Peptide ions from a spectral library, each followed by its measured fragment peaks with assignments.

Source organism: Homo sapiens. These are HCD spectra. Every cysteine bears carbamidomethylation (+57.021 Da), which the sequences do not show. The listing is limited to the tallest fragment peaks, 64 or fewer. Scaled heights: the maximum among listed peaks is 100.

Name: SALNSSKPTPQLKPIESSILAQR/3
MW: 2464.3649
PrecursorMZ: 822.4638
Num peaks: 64
115.086 2
129.102 40
131.081 7 a2
159.076 10 b2
175.119 5 y1
183.149 8 internal-PI-CO
202.081 2 internal-NS
211.144 4 internal-PI
216.134 2 internal-SK
226.118 10 internal-PQ
227.138 3
228.134 6 internal-LN
242.186 8 internal-LK
272.160 8 b3
339.202 7 internal-PQL
340.186 3 internal-PIE
341.184 2
370.210 2
374.214 3 y3
386.203 4 b4
424.217 3 internal-PTPQ
467.296 7 internal-PQLK
473.235 4 b5
487.298 4 y4
537.301 4 internal-PTPQL
542.259 2 b6-H2O
557.315 6 y10++
621.363 4 y11++
665.394 6 internal-PTPQLK
687.412 4 y6
688.365 2 b7
774.444 13 y7
790.459 8 y14++
790.960 8 y14++ iso1
868.451 2 b9-H2O
880.515 2
886.462 4 b9
889.508 6 y16++
903.487 13 y8
953.500 2
953.577 3
954.056 3
967.555 2
988.568 2 y18-NH3++
997.081 2 y18++
1016.568 7 y9
1040.593 2 y19++
1041.093 5
1066.587 2
1081.596 4
1089.095 2 y20-NH3++
1095.610 2 y10-H2O
1097.610 6 y20++
1111.570 6 b11
1113.623 100 y10
1194.680 2
1196.660 3 a12
1206.642 2 b12-H2O
1224.655 6 b12
1241.717 8 y11
1352.743 3 b13
1354.803 2 y12
1579.925 3 y14
1779.022 2
Confidence in the match: 99%

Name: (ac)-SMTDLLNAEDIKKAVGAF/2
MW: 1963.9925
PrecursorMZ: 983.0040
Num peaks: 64
120.080 11 imm(F)
126.055 27
129.102 25
138.054 24
144.064 7
145.060 4
159.090 6
162.112 5
166.085 15 y1
167.033 4
168.065 7
186.075 22
201.122 4
204.085 40
215.084 5
225.089 5
226.116 5
228.133 11 internal-LN
237.122 5 y2
243.079 53 b2-H2O
261.090 29 b2
274.091 16
287.137 5
299.169 11 internal-LNA
330.111 14 internal-MTD-H2O
330.164 6 internal-TDL
344.126 32 b3-H2O
348.121 24 internal-MTD
362.136 22 b3
366.139 5
459.153 91 b4-H2O
459.212 5
477.163 100 b4
536.254 14
543.238 5
555.359 12
562.254 13 a5
572.237 6 b5-H2O
583.254 15
590.247 57 b5
592.345 17 y6
632.341 5
685.387 6
703.336 19 b6
720.433 19 y7
721.446 5
745.297 6
833.525 5 y8
853.448 5
855.498 6
888.411 14 b8
912.512 11
948.556 6 y9
969.530 20
1077.593 4 y10
1078.589 5 y10 iso1
1082.615 6
1097.603 6
1098.583 4
1148.635 14 y11
1195.690 4
1245.651 5 y12-NH3
1262.675 28 y12
1375.754 14 y13
Confidence in the match: 99%

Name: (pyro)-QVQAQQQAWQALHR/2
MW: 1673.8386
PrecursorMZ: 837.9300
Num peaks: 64
110.072 5 imm(H)
129.066 4
136.076 12
155.082 2
158.093 2 y1-NH3
175.119 27 y1
183.077 7
183.113 11 a2
185.093 3
200.103 7 internal-QA
211.108 10 b2
213.087 21
239.115 5
240.098 11
251.103 2
252.146 3
253.119 9
257.125 9 internal-QQ
294.168 5 y2-H2O
310.153 7
311.136 11
311.172 5 a3
312.178 30 y2
328.162 12 internal-QAQ
339.167 100 b3
348.155 2
365.184 2
368.156 5
376.151 14
382.211 2 a4
410.204 36 b4
425.263 17 y3
427.230 3 internal-VQAQ
439.196 6
456.220 6 internal-QAQQ
465.197 9
489.212 2
496.299 31 y4
538.263 12 b5
606.350 3
607.341 5
624.359 29 y5
649.298 2 b6-NH3
666.321 8 b6
734.385 2
775.413 2
777.365 2
794.383 7 b7
810.438 40 y6
829.412 2 p-NH3++
848.392 2 b8-NH3
865.420 17 b8
881.474 35 y7
991.534 2
992.505 9 y8-NH3
1009.538 28 y8
1103.556 2
1119.581 3
1120.568 13 y9-NH3
1137.597 21 y9
1209.590 2
1250.594 2 b11
1265.642 6 y10
1266.655 6 y10 iso1
Confidence in the match: 99%

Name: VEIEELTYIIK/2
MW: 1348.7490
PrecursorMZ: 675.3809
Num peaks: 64
102.055 15 imm(E)
120.081 13
129.102 4 y1-H2O
130.086 4 y1-NH3
136.076 9 imm(Y)
147.113 14 y1
157.098 3
159.092 7
175.118 3
182.081 10
185.092 9
197.129 9 internal-LT-H2O
200.103 4
201.123 69 a2
213.086 3
215.139 22 internal-LT
225.123 4 internal-EI-H2O
228.134 8
229.118 100 b2
231.097 3
239.102 4
242.151 3
243.134 15 internal-EI
260.197 10 y2
270.181 3
298.176 11
312.156 7
326.170 4
329.183 4
339.167 3
342.201 3 b3
372.176 7 internal-EIE
373.278 9 y3
413.202 4
423.188 16
440.214 4
455.212 4
458.221 3
480.212 4
489.236 3
536.343 12 y4
571.312 6
577.260 64
618.275 4
637.390 10 y5
729.415 3
731.374 4
749.367 10
750.474 12 y6
757.391 4
763.340 19
771.409 4
788.423 18
879.519 27 y7
912.968 7
919.465 10
990.533 4
1008.565 36 y8
1009.555 12
1034.492 22
1036.480 7
1121.642 39 y9
1250.676 3 y10
1251.657 3
Confidence in the match: 99%

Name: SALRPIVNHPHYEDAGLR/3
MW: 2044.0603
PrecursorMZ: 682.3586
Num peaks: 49
158.093 2 y1-NH3
159.076 2 b2
160.860 2
166.061 8
175.119 13 y1
177.539 1
207.124 12 internal-HP-CO
235.119 40 internal-HP
253.165 2
301.129 2 internal-HY
330.787 2
416.261 52 y4
428.261 11 b4
480.731 42 y8++
480.793 13
485.723 5
486.220 8 internal-NHPH
494.789 13 b9++
520.252 3 y9-H2O++
529.256 91 y9++
531.288 11 y5
577.770 3
597.851 19
611.839 15 b11++
642.255 4 internal-PHYED
653.379 2
660.332 16 y6
676.362 7 p-H2O+++
676.685 26 p-NH3+++
693.375 9 b12++
737.467 4 b7
754.477 2
800.378 3
809.412 12 y14++
809.913 14 y14++ iso1
815.410 36 b14++
823.392 69 y7
825.407 3
851.511 59 b8
879.444 11 b16++
936.005 4
960.440 23
960.579 27 a9
961.429 6
971.543 13 b9-NH3
988.569 100 b9
1057.503 51 y9
1444.598 3
2037.199 3
Confidence in the match: 99%